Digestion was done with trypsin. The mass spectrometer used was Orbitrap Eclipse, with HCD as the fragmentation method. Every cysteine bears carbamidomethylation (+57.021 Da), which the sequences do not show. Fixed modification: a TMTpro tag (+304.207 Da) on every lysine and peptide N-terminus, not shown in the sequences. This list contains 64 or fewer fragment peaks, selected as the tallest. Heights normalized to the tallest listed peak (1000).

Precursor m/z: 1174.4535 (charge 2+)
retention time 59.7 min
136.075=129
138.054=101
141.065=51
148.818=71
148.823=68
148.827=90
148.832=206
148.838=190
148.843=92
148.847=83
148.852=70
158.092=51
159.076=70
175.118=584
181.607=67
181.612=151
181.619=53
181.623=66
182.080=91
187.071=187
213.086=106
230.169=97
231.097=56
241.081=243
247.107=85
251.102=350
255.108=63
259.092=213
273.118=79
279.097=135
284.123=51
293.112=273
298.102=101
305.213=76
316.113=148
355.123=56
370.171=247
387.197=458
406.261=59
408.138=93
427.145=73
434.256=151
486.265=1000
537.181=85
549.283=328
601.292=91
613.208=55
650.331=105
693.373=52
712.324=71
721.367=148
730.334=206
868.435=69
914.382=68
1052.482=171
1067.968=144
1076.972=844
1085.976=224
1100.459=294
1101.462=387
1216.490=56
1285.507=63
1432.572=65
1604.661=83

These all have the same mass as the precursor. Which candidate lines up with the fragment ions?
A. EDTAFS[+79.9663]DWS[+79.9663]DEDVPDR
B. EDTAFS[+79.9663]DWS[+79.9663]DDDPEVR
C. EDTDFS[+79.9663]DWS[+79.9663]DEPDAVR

Best fit: A
The matched b and y ions number 10 for A, 7 for B and 4 for C.

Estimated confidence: secure, 99%
Annotation:
* 486.265 = y4
* 175.118 = y1
* 387.197 = y3
* 1101.462 = y9-H3PO4 iso1
* 549.283 = b2
* 1100.459 = y9-H3PO4
* 370.171 = y3-NH3
* 730.334 = y6
* 1052.482 = b7-H3PO4
* 434.256 = b1
* 721.367 = b4
* 213.086 = int. PD
* 650.331 = b3
* 601.292 = y5
* 273.118 = y2-NH3
* 305.213 = intact tag
* 712.324 = y6-H2O
* 868.435 = b5
* 914.382 = y8-H3PO4
* 406.261 = a1
* 693.373 = a4
* 158.092 = y1-NH3